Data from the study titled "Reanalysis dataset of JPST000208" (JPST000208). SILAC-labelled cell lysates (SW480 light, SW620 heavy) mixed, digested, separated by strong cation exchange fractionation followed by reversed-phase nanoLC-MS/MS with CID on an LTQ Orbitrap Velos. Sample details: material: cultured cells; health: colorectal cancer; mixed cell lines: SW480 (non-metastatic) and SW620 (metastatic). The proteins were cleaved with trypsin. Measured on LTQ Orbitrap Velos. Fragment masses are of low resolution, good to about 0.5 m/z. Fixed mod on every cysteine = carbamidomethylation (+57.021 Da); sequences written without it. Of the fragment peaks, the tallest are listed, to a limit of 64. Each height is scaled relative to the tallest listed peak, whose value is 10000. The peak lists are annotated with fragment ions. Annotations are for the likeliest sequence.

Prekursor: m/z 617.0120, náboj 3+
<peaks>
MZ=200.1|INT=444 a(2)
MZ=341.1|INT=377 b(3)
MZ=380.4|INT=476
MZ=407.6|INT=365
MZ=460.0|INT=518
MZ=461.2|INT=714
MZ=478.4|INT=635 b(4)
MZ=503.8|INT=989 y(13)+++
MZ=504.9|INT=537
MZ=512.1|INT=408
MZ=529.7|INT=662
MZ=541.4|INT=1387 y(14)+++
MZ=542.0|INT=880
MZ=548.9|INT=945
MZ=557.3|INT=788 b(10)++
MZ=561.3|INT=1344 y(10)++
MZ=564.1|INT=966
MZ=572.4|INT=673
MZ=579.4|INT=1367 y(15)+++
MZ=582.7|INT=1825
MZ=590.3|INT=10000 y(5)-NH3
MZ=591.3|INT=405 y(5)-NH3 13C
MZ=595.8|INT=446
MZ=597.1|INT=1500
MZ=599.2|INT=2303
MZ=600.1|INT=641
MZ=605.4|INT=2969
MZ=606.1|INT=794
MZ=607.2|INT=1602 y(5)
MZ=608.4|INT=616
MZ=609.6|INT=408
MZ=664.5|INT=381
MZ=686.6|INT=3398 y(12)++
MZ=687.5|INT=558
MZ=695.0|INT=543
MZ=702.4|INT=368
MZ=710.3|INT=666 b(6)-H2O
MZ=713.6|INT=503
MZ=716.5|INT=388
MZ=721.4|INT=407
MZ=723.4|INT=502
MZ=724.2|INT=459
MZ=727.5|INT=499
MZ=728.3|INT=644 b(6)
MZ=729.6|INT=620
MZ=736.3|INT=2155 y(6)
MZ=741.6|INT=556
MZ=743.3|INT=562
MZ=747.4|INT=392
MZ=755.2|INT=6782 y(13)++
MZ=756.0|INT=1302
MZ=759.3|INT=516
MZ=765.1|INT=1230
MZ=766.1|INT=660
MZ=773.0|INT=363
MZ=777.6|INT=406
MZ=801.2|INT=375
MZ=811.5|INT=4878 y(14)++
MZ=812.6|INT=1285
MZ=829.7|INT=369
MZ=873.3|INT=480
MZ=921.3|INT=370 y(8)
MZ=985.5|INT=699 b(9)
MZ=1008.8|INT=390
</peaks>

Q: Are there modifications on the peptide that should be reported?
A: No, there is none to report.

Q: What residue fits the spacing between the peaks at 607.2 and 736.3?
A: The residue mass of glutamate (E) is 129.0, which matches the gap of 129.1.

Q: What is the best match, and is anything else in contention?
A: {"NLLHHILSGKEFGVER": "near certain, 99%"}

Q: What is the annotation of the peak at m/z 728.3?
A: The ion b(6) gives the peak at m/z 728.3; it corresponds to the first 6 residues (NLLHHI), charge 1+.

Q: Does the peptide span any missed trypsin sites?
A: The enzyme failed to cut after K10, giving a count of 1.

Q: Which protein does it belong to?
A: Phosphorylase b kinase regulatory subunit alpha, skeletal muscle isoform (PHKA1, P46020), residues 956 to 971 (shared; other genes: 1).

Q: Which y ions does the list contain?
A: y5, y6, y8, y10, y12, y13, y14 and y15.